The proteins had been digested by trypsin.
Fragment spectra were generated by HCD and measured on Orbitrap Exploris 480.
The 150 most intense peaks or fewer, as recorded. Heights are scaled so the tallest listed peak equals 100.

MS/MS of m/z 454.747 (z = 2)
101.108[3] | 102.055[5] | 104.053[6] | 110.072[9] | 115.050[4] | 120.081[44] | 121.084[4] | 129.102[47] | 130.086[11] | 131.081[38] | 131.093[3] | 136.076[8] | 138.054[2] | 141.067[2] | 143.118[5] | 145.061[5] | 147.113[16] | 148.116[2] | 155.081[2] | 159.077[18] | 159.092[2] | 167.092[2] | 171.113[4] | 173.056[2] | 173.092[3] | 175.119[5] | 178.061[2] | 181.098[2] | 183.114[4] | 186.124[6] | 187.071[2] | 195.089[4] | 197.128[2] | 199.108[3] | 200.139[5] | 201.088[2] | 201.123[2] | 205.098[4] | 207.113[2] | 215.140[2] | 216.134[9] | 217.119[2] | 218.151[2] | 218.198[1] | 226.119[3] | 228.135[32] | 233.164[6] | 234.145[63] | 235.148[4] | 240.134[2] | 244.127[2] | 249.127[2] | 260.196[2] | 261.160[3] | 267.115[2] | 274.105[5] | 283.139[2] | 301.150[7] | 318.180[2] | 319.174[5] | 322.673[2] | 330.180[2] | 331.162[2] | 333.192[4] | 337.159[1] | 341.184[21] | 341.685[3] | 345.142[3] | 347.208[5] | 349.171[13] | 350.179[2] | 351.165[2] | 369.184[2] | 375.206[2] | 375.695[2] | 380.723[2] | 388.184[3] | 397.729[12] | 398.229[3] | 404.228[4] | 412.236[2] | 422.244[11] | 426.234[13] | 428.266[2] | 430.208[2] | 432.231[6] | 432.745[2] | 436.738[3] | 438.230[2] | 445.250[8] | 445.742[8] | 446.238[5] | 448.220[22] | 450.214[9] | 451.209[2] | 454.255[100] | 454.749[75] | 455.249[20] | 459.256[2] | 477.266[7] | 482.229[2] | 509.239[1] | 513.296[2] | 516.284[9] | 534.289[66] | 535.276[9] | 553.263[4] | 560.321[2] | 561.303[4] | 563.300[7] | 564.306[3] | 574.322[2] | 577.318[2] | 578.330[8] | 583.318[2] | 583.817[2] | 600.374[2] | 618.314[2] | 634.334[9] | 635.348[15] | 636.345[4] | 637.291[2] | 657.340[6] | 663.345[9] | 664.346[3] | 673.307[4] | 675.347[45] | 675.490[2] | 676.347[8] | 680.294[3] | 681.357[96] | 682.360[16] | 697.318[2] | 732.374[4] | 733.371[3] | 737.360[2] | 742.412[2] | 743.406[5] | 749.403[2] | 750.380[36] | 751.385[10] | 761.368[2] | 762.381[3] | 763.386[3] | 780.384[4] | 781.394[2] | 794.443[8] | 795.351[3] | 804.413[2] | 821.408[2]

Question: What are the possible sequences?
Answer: GGLFGKDSK - 99%

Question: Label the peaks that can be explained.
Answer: 101.108: imm. K | 115.050: b_2 | 120.081: imm. F | 121.084: imm. F isotope | 129.102: y_1-H2O | 130.086: y_1-NH3 | 143.118: int(GL-CO) | 147.113: y_1 | 148.116: y_1 isotope | 171.113: int(GL) | 186.124: int(GK) | 200.139: a_3 | 205.098: int(FG) | 216.134: y_2-H2O | 217.119: y_2-NH3 | 228.135: b_3 | 233.164: int(LF-CO) | 234.145: y_2 | 235.148: y_2 isotope | 261.160: int(LF) | 301.150: int(GKD) | 318.180: int(GLF) | 331.162: y_3-H2O | 333.192: int(FGK) | 341.184: y_6++ | 341.685: y_6++ isotope | 347.208: a_4 | 349.171: y_3 | 375.206: b_4 | 388.184: int(GKDS) | 397.729: y_7++ | 398.229: y_7++ isotope | 426.234: y_8++ | 445.742: precursor-H2O++ | 446.238: precursor-NH3++ | 448.220: int(FGKD) | 454.749: precursor++ | 455.249: precursor++ isotope | 459.256: y_4-H2O | 477.266: y_4 | 516.284: y_5-H2O | 534.289: y_5 | 560.321: b_6 | 657.340: b_7-H2O | 663.345: y_6-H2O | 664.346: y_6-H2O isotope | 675.347: b_7 | 676.347: b_7 isotope | 681.357: y_6 | 682.360: y_6 isotope | 762.381: b_8 | 763.386: b_8 isotope | 794.443: y_7

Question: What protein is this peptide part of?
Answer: DUF4272 domain-containing protein (Celly_3087, F0RDG2, Cellulophaga lytica), residues 43 to 51.

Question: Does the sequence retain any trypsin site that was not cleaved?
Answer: 1 (after K6).

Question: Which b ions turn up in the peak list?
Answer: b2, b3, b4, b6, b7 and b8.

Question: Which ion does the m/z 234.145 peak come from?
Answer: m/z 234.145 is assigned as y_2, that is, the last 2 residues (SK), charge 1+.